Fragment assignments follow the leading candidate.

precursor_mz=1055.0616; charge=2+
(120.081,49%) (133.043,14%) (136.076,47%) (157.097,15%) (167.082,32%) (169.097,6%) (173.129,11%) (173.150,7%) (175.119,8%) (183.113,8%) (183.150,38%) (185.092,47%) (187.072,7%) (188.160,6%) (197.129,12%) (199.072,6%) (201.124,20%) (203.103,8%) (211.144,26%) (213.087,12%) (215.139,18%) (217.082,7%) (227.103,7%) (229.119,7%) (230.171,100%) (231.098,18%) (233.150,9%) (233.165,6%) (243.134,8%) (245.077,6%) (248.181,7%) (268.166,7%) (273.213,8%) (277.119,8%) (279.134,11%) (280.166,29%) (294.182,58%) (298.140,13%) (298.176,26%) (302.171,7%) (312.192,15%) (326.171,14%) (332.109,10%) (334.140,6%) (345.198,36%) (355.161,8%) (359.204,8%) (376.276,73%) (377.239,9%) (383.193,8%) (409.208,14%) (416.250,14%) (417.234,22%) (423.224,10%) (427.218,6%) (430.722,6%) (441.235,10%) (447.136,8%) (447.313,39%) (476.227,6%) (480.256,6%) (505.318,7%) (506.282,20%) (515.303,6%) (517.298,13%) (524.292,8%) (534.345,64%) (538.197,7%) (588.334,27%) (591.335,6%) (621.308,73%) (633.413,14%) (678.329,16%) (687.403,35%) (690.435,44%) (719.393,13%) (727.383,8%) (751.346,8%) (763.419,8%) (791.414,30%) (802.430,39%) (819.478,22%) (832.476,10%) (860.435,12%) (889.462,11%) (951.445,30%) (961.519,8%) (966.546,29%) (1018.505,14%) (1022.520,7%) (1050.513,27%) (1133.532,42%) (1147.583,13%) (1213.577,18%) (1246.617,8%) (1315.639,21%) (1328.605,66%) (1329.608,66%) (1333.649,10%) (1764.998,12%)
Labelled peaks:
233.15	y2
417.23	y4
416.25	b1
517.30	b2
588.33	b3
687.40	b4
802.43	b5
889.46	b6
1018.51	b7
1133.53	b8
1246.62	b9
1333.65	b10
215.14	y2-H2O
302.17	y3-H2O
1315.64	b10-H2O
120.08	F immonium
230.17	intact tag
Shortlist:
1. (tmt)-WTAVDSEDLSVFLPSLT - probable
Formula: C94[13C]4H150N19[15N]O31
Theoretical neutral mass: 2108.0880 Da
Precursor error: +9.8 ppm
Share of listed intensity explained: 23%
Bonds covered: 12 of 16
Residues the ladder does not order: V11-L13, P14-S15, L16-T17

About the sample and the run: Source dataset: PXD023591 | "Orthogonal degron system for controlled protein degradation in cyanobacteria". The sample was prepared from Synechococcus elongatus PCC 7942 = FACHB-805. Experimental condition: strain: PCC 7942; method: TMT labelling, nanoLC-MS/MS Q Exactive HF-X, HCD DDA; mixed conditions: uninduced, 2 h induced, 4 h induced degron system (3 replicates each). The digestion used trypsin.